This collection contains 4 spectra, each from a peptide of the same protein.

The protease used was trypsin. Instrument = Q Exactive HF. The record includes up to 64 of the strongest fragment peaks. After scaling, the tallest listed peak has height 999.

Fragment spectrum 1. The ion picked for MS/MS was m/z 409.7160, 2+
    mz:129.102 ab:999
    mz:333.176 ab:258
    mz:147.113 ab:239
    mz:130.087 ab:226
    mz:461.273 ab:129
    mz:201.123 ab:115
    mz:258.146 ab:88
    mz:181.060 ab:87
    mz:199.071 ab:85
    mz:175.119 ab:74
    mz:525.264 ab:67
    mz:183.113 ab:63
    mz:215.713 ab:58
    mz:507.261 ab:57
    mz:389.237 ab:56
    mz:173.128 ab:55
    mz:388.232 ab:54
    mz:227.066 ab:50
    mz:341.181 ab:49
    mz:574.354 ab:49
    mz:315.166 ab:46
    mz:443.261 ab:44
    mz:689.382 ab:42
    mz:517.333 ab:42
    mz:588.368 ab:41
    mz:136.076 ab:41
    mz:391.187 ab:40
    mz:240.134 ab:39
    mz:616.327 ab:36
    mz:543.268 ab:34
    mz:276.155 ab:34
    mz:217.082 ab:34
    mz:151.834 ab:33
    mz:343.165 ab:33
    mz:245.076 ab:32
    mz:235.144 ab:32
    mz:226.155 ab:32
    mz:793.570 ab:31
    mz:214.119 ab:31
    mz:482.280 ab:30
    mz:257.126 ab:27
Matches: {"EDLKGEK": "very high, 99%"}
Peak labels:
y1-H2O: 129.102
y1-NH3: 130.087
y1: 147.113
a2: 217.082
b2-H2O: 227.066
b2: 245.076
y2-H2O: 258.146
y2: 276.155
y3-H2O: 315.166
y3: 333.176
y4-H2O: 443.261
y4: 461.273
b5-H2O: 525.264
y5: 574.354
y6: 689.382

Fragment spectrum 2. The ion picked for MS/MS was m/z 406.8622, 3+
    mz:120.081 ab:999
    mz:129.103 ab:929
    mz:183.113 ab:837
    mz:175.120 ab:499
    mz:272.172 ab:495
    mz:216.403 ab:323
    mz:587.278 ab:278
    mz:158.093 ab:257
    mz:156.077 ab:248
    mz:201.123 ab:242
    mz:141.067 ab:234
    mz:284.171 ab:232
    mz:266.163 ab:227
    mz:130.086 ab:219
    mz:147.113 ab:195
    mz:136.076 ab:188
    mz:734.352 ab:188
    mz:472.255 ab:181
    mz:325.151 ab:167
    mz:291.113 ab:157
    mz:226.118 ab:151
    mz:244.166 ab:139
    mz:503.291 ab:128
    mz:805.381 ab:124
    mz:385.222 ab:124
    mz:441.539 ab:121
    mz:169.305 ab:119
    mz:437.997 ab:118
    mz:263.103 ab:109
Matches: {"EVNAAFDSTHK": "very high, 99%"}
Peak labels:
Imm-F: 120.081
y1-H2O: 129.103
y1-NH3: 130.086
y1: 147.113
a2: 201.123
y2-H2O: 266.163
y2: 284.171
b3-H2O: 325.151
y3: 385.222
y4: 472.255
y5: 587.278
y6: 734.352
y7: 805.381

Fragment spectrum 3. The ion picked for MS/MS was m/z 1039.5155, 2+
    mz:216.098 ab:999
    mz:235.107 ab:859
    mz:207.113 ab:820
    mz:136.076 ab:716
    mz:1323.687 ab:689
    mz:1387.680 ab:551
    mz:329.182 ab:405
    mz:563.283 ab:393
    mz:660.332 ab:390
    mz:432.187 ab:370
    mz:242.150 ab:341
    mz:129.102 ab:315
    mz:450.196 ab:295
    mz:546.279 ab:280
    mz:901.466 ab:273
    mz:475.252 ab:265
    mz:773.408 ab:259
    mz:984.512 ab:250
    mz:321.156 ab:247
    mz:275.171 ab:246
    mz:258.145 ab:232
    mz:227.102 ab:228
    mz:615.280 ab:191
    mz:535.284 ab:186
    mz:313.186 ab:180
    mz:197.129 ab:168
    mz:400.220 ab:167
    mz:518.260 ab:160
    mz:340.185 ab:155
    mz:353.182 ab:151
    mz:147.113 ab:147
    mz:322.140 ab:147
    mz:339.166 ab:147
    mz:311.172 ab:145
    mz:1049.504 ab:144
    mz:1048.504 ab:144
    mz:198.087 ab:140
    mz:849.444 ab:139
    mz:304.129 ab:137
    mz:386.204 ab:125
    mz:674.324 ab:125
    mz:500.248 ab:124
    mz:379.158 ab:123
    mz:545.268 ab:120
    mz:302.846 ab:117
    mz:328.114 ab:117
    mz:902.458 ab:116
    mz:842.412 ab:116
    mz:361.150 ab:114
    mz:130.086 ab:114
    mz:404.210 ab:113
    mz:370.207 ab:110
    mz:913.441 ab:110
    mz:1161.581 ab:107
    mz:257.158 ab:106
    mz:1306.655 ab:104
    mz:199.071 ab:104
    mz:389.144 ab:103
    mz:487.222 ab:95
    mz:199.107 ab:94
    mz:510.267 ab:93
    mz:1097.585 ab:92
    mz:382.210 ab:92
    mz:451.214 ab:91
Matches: {"AYSQLQPEIM(+15.99)GALNAAEQK": "very high, 99%"}
Peak labels:
y1-H2O: 129.102
y1-NH3: 130.086
Imm-Y: 136.076
y1: 147.113
SQ-H2O internal: 198.087
PE-CO internal: 199.107
a2: 207.113
SQ internal: 216.098
PE internal: 227.102
b2: 235.107
QL internal: 242.150
y2-H2O: 257.158
y2-NH3: 258.145
y2: 275.171
b3-H2O: 304.129
SQL-H2O internal: 311.172
b3: 322.140
SQL internal: 329.182
PEI internal: 340.185
YSQ-H2O internal: 361.150
QLQ internal: 370.207
YSQ internal: 379.158
y3-H2O: 386.204
y3: 404.210
b4-H2O: 432.187
b4: 450.196
y4: 475.252
PEIM(+15.99) internal: 487.222
a5: 535.284
b5-H2O: 545.268
y5: 546.279
b5: 563.283
PEIM(+15.99)GA internal: 615.280
y6: 660.332
b6-NH3: 674.324
y7: 773.408
y9: 901.466
y17-H2O 2+: 913.441
y10-CH4SO: 984.512
y10: 1048.504
y10 isotope: 1049.504
y11-CH4SO: 1097.585
y11: 1161.581
y13-CH4SO: 1323.687
y13: 1387.680

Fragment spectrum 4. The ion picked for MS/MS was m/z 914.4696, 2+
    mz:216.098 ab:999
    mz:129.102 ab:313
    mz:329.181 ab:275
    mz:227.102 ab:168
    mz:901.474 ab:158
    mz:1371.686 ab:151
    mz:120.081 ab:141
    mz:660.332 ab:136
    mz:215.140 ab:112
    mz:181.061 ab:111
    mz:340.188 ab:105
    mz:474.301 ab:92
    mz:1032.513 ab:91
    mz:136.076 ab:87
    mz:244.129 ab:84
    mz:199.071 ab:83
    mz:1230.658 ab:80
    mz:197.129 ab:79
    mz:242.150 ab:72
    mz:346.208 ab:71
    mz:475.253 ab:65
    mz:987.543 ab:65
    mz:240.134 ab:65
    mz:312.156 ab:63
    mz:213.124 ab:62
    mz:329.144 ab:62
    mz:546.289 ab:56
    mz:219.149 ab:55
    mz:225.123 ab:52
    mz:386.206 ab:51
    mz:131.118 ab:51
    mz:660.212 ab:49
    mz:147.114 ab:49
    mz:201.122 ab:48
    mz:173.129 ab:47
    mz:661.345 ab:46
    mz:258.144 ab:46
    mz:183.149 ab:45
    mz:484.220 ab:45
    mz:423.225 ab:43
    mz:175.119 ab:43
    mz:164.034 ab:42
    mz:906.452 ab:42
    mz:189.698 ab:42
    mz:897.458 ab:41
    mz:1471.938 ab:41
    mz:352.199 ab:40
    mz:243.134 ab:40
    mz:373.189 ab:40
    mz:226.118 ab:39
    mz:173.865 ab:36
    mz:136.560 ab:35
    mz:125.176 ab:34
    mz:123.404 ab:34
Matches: {"SQLQPEIMGALNAAEQK": "very high, 99%"}
Peak labels:
y1-H2O: 129.102
y1: 147.114
b2-NH3: 199.071
EI-CO internal: 215.140
b2: 216.098
EI-H2O internal: 225.123
QP internal: 226.118
PE internal: 227.102
QL internal: 242.150
EI internal: 243.134
y2-NH3: 258.144
b3-NH3: 312.156
AEQ internal: 329.144
b3: 329.181
PEI internal: 340.188
IMGA internal: 373.189
y3-H2O: 386.206
y4: 475.253
y5: 546.289
y6: 660.332
y9: 901.474
y10: 1032.513
y13: 1371.686

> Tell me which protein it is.
Hydrophobic surface binding protein A-domain-containing protein (ALT_0314, A0AAN6BRX2, Aspergillus lentulus).

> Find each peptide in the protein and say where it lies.
AYSQLQPEIMGALNAAEQK (94-112), SQLQPEIMGALNAAEQK (96-112), EDLKGEK (130-136), EVNAAFDSTHK (161-171).

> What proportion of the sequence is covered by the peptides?
21% (37 of 175 residues).